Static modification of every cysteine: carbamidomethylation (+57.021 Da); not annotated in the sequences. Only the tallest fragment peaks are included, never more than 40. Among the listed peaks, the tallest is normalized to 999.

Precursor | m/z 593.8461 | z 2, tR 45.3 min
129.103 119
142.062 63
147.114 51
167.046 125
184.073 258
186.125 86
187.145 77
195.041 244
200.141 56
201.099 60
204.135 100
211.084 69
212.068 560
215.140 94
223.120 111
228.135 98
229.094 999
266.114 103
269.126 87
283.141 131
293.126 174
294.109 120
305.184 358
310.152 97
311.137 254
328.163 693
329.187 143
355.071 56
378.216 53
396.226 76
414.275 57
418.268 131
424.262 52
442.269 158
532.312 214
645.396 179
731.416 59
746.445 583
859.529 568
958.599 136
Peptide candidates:
1. NNVITLNITGK [99%]
Formula: C51H91N15O17
Monoisotopic mass: 1185.6717 Da
Cleavages seen: 9 of 10
From protein: Beta-galactosidase (GLB1, P16278)
Order not fixed by the main ion series: none
Explained peaks: 129.103 y1-H2O | 147.114 y1 | 186.125 y2-H2O | 187.145 internal IT-CO | 200.141 internal LN-CO | 201.099 a2 | 204.135 y2 | 211.084 b2-H2O | 212.068 b2-NH3 | 215.140 internal IT | 228.135 internal LN | 229.094 b2 | 305.184 y3 | 310.152 b3-H2O | 311.137 b3-NH3 | 328.163 b3 | 418.268 y4 | 442.269 internal ITLN | 532.312 y5 | 645.396 y6 | 746.445 y7 | 859.529 y8 | 958.599 y9

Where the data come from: The sample comes from Homo sapiens. Proteins were subjected to digestion with trypsin. Ion dissociation was performed by HCD.